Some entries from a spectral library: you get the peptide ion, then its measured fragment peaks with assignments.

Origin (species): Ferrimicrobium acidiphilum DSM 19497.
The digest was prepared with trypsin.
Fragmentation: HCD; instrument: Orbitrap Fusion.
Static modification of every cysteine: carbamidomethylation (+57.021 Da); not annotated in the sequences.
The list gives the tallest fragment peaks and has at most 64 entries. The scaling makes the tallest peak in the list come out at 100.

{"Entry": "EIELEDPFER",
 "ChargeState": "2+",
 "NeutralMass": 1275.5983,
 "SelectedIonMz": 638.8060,
 "peakList": [[114.795,4],[120.080,4,"F immonium"],[122.665,5],[136.076,6],[139.376,5],[145.205,6],[150.085,5],[159.112,9],[172.866,6],[173.128,7],[173.381,12],[175.120,10,"y1"],[197.129,22],[215.139,52,"a2"],[225.124,13,"b2-H2O"],[243.135,17,"b2"],[249.532,7],[354.168,18,"b3-H2O"],[372.177,10,"b3"],[508.764,8],[548.285,100,"y4"],[663.313,30,"y5"],[728.324,10],[752.393,10],[792.359,40,"y6"],[801.861,8],[866.450,18],[872.503,27],[905.442,41,"y7"],[906.434,11],[929.800,8],[1034.487,49,"y8"]]}
Posterior probability: 99%

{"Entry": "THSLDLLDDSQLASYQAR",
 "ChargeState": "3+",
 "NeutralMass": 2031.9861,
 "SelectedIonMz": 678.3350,
 "peakList": [[159.113,51],[187.108,32],[215.140,7],[216.098,7,"internal-SQ"],[243.134,11],[276.547,5],[316.151,28,"internal-SLD"],[356.222,6],[374.218,6,"y3"],[389.791,6],[399.619,7],[473.202,6],[480.295,26],[505.745,8,"b9 2+"],[537.277,17,"y4"],[540.256,6,"b10-H2O 2+"],[549.260,15,"b10 2+"],[554.261,6,"b5"],[604.450,6],[624.313,65,"y5"],[629.322,10],[649.330,9,"b6-H2O"],[664.021,9],[667.344,33,"b6"],[672.336,14,"precursor-H2O 3+"],[681.343,11],[695.350,100,"y6"],[728.359,7],[736.869,19],[745.868,11],[746.378,14],[780.428,27,"b7"],[793.407,27],[793.907,49],[802.414,21],[802.916,27],[808.435,56,"y7"],[849.948,22],[858.968,8],[859.450,15],[888.441,8],[895.461,15,"b8"],[905.460,7],[905.959,11],[906.472,14],[914.468,53],[914.971,72],[923.475,25],[923.973,33],[1010.478,22,"b9"],[1097.500,13],[1207.568,13,"b11-H2O"],[1208.545,8,"b11-NH3"],[1225.574,25,"b11"]]}
Posterior probability: 99%

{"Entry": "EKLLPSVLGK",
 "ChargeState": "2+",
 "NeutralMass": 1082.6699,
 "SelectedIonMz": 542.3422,
 "peakList": [[129.102,27,"y1-H2O"],[136.075,28],[147.113,3,"y1"],[173.129,2],[175.118,3],[186.086,3],[204.134,9,"y2"],[207.112,26],[222.123,7],[235.107,25],[240.134,34,"b2-H2O"],[257.124,3],[258.145,7,"b2"],[262.151,2],[266.150,3,"internal-PSV-H2O"],[270.181,3,"internal-VLG"],[284.160,7,"internal-PSV"],[306.144,6],[317.219,9,"y3"],[325.224,3],[327.202,2],[333.188,6],[335.208,11],[353.218,23,"b3-H2O"],[355.194,2],[359.173,3],[369.249,3],[371.229,19,"b3"],[375.166,3],[383.264,6],[397.243,6,"internal-LPSV"],[403.162,4],[416.287,3,"y4"],[438.307,10],[446.201,3],[446.272,15],[466.302,20,"b4-H2O"],[474.200,3],[477.821,8,"y9 2+"],[482.331,2],[484.313,9,"b4"],[491.223,3],[492.316,2],[503.316,3,"y5"],[510.326,3],[533.336,18,"precursor-H2O 2+"],[582.358,3,"y6-H2O"],[593.340,29],[600.371,100,"y6"],[618.357,6],[664.377,20],[713.455,37,"y7"],[731.441,7],[749.455,2,"b7-H2O"],[761.394,2],[767.464,2,"b7"],[778.419,26],[826.539,44,"y8"],[832.430,7],[849.457,50],[860.432,2],[903.469,2],[920.493,17],[988.576,2]]}
Posterior probability: 99%

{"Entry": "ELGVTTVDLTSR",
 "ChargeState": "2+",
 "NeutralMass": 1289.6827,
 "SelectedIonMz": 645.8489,
 "peakList": [[129.102,9,"internal-GV-CO"],[157.097,1,"internal-GV"],[175.119,2,"y1"],[185.092,2,"internal-TT-H2O"],[197.128,4],[201.123,2,"internal-VT"],[203.103,1,"internal-TT"],[215.139,22,"a2"],[225.123,12,"b2-H2O"],[230.113,2],[233.096,2],[240.134,2,"internal-GVT-H2O"],[243.134,7,"b2"],[254.150,6],[258.146,2,"internal-GVT"],[261.091,4],[282.145,4,"b3-H2O"],[284.139,1],[300.156,12,"b3"],[318.182,2],[353.218,15],[363.199,4,"y3"],[371.229,6,"a4"],[381.214,4,"b4-H2O"],[399.225,2,"b4"],[415.722,1],[428.730,2],[464.250,2],[465.725,4],[466.228,4],[476.283,11,"y4"],[482.261,7,"b5-H2O"],[506.781,1],[515.781,1,"y10-H2O 2+"],[547.289,2],[565.298,2],[576.275,1],[583.313,1,"b6-H2O"],[591.310,18,"y5"],[618.834,2],[627.839,2],[636.844,1,"precursor-H2O 2+"],[664.374,1],[690.378,18,"y6"],[773.414,1,"y7-H2O"],[791.426,35,"y7"],[833.389,2],[848.449,3],[856.451,3],[874.462,3,"y8-H2O"],[875.451,1,"y8-NH3"],[892.473,100,"y8"],[930.442,11],[991.541,9,"y9"],[1030.547,1,"y10-H2O"],[1048.562,45,"y10"]]}
Posterior probability: 99%

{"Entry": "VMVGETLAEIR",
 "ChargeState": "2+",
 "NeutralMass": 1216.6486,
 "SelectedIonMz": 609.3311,
 "peakList": [[129.102,1,"internal-VG-CO"],[136.076,8],[155.118,21],[157.097,2,"internal-VG"],[166.053,2],[173.128,1],[173.382,5],[175.119,6,"y1"],[199.143,1],[203.121,51,"a2"],[213.088,2],[228.136,1],[231.116,39,"b2"],[233.091,2],[237.090,2],[250.908,1],[261.088,3],[278.114,28],[282.184,1],[285.164,1],[286.140,3,"internal-VGE"],[288.204,8,"y2"],[297.162,1],[309.266,1],[312.154,1],[328.187,3],[330.184,3,"b3"],[346.177,2],[383.195,1],[387.195,2],[391.199,2],[401.585,1],[414.716,8],[417.179,3,"internal-MVGE"],[417.246,4,"y3"],[447.583,1],[461.216,1],[471.258,5,"y4-NH3"],[485.269,2,"y9-H2O 2+"],[488.282,12,"y4"],[517.274,6],[530.771,2],[531.282,1],[601.369,11,"y5"],[616.342,14],[702.415,25,"y6"],[731.367,5],[777.344,3],[828.422,56],[831.456,13,"y7"],[870.467,5,"y8-H2O"],[888.479,100,"y8"],[890.472,2],[941.504,9],[969.537,2,"y9-H2O"],[970.528,2,"y9-NH3"],[987.546,89,"y9"],[1055.538,2],[1118.589,8,"y10"]]}
Posterior probability: 99%